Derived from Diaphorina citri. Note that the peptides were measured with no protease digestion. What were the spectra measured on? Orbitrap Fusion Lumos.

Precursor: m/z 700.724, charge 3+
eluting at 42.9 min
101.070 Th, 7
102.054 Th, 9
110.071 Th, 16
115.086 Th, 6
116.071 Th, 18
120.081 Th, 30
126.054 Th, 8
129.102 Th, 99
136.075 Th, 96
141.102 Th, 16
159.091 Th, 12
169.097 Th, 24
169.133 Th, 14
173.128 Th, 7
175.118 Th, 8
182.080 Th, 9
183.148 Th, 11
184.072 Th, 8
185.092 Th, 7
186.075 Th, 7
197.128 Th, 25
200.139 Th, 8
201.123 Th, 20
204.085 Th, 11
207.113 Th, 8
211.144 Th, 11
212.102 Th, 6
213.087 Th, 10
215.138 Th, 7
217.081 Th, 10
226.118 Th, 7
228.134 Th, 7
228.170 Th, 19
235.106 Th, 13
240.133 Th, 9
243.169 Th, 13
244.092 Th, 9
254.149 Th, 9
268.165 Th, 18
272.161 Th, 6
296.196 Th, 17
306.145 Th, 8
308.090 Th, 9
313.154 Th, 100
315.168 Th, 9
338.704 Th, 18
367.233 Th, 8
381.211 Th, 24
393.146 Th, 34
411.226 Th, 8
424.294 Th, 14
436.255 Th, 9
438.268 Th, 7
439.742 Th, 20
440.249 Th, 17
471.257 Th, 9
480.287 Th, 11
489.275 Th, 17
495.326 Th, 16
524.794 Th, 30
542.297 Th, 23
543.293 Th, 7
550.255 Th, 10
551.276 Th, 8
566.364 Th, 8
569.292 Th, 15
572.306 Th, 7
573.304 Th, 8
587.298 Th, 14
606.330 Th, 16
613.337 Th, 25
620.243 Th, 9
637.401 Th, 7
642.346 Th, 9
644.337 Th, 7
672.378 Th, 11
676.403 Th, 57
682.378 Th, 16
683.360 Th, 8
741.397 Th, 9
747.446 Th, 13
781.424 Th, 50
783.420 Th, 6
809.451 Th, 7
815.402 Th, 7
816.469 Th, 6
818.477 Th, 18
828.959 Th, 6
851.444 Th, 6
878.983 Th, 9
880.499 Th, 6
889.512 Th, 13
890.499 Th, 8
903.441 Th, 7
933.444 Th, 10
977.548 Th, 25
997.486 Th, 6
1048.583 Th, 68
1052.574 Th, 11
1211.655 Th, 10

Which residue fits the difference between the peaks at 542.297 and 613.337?
The spacing comes out at 71.040. That corresponds to alanine (A), residue mass 71.037.

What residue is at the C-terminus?
It is tyrosine (Y).

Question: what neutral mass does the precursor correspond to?
It is 2099.150 Da, since (m/z − 1.00728) × 3 gives that value.

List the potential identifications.
#1 APPLYAPAPVAYAAAPVVKAY, 0.99

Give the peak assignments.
{"136.075": "immonium Y", "141.102": "a2", "169.097": "b2", "182.080": "y1", "235.106": "y2-H2O", "240.133": "internal APA", "268.165": "internal APV", "296.196": "internal PVV", "306.145": "internal AYA", "338.704": "y6++", "367.233": "internal APVV", "381.211": "y3", "424.294": "internal PVVK", "436.255": "internal PAPVA", "471.257": "internal PPLY", "480.287": "y4", "495.326": "internal PVVKA", "542.297": "b5", "573.304": "internal PVAYAA", "613.337": "b6", "676.403": "y6", "747.446": "y7", "781.424": "b8", "818.477": "y8", "889.512": "y9", "977.548": "b10", "1048.583": "b11", "1052.574": "y10", "1211.655": "b12"}

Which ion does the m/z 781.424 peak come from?
The peak at m/z 781.424 is assigned to b8, which represents the first 8 residues (APPLYAPA), charge 1+.

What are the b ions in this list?
b2, b5, b6, b8, b10, b11 and b12.

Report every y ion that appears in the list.
y1, y3, y4, y6, y7, y8, y9 and y10.